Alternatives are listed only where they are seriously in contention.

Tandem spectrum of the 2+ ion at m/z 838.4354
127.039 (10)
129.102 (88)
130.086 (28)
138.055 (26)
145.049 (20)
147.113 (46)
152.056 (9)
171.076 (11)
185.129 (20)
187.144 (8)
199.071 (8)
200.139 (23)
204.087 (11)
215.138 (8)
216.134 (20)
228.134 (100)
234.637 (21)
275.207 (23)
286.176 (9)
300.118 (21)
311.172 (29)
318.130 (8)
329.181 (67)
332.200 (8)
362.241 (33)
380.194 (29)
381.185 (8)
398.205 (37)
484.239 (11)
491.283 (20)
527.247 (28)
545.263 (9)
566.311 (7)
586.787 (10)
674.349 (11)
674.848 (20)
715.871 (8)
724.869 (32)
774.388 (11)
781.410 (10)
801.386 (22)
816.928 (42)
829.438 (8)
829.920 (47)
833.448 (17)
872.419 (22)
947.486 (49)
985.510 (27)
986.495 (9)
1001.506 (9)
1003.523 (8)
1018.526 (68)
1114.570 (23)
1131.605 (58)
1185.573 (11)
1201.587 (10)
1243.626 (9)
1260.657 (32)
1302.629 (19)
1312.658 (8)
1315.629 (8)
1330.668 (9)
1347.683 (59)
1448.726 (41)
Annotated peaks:
  147.113 y1 +K
  275.207 y2 +K
  362.241 y3 +S
  491.283 y4 +E
  833.448 y7 +ARD
  947.486 y8 +N
  1018.526 y9 +A
  1131.605 y10 +L
  566.311 y10++
  1260.657 y11 +E
  1347.683 y12 +S
  674.349 y12++
  1448.726 y13 +T
  724.869 y13++
  781.410 y14++ +L
  228.134 b2 +(+43.01)-AL
  329.181 b3 +T
  545.263 b5 +SE
  1185.573 b11
  129.102 y1-H2O
  130.086 y1-NH3
  1001.506 y9-NH3
  1114.570 y10-NH3
  1243.626 y11-NH3
  1330.668 y12-NH3
  715.871 y13-H2O++
  311.172 b3-H2O
  398.205 b4-H2O
  527.247 b5-H2O
  200.139 a2
  829.438 p-H2O++
  829.920 p-NH3++
  185.129 internal LA
  187.144 internal LT-CO
  215.138 internal LT
  216.134 internal SK
  300.118 internal TSE-H2O
  318.130 internal TSE
Possible peptides:
1) (+43.01)-ALTSELANARDESKK, high, 99%
Modifications: carbamylation on the N-terminus; Formula: C68H118N22O27; Theoretical neutral mass: 1674.8537 Da; Precursor mass error: +1.5 ppm; Bond coverage: 12 of 14; Protein match: Moesin (MSN, P26038); Position in protein: 524-538; Protein's organism: Homo sapiens; Measured neutral mass: 1674.856 Da

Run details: Organism of origin: Homo sapiens. Proteins were digested with trypsin. Acquired with HCD fragmentation.